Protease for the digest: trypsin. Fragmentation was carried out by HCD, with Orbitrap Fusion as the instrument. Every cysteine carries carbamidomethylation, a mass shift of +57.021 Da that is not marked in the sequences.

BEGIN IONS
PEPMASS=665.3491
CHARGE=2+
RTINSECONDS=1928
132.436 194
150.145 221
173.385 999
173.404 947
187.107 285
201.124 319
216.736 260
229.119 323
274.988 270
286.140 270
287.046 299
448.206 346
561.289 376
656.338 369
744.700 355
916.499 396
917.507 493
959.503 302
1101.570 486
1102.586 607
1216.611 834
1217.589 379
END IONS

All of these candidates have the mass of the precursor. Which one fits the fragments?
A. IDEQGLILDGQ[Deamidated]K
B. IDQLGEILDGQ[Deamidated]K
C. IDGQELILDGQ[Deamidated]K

Answer: C
Match counts for b and y ions: 5 for A, 5 for B and 7 for C.

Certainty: strong
Peak assignments: a2 = 201.124; b2 = 229.119; b3 = 286.140; y4 = 448.206; y5 = 561.289; precursor-H2O^2 = 656.338; y8 = 916.499; y10 = 1101.570; y11 = 1216.611